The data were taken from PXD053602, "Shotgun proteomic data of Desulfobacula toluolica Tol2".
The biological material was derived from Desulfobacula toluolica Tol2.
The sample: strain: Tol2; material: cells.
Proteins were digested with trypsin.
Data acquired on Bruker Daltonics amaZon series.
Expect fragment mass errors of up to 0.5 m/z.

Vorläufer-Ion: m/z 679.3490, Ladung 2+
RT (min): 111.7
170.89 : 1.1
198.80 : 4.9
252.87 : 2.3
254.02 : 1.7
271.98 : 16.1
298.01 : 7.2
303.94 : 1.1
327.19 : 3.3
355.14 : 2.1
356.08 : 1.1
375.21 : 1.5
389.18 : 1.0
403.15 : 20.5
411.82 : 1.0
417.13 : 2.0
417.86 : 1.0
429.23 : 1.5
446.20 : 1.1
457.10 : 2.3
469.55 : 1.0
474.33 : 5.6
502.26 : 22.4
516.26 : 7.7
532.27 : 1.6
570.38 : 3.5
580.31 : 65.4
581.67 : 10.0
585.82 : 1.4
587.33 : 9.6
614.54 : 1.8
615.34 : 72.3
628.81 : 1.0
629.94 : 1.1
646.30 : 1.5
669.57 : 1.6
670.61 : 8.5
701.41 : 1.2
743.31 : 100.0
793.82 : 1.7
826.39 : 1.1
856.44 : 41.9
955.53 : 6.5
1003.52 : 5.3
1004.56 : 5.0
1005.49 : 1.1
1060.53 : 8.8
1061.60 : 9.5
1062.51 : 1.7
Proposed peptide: VVVGFLPNEMPR (near certain)
Modified residues: none
Elemental formula: C62H100N16O16S
Calculated monoisotopic mass: 1356.7224 Da
Mass error: -28.7 ppm
Share of listed intensity explained: 82%
Backbone bonds with an ion: 8 of 11
Taxon: Desulfobacula toluolica
Measured neutral mass: 1356.683 Da
Explained peaks: 271.98 -> y_2 | 327.19 -> a_4 | 355.14 -> b_4 | 403.15 -> y_3 | 474.33 -> a_5 | 502.26 -> b_5 | 580.31 -> y_10^2+ | 587.33 -> a_6 | 615.34 -> b_6 | 646.30 -> y_5 | 670.61 -> precursor-H2O^2+ | 743.31 -> y_6 | 856.44 -> y_7 | 955.53 -> b_9 | 1003.52 -> y_8 | 1060.53 -> y_9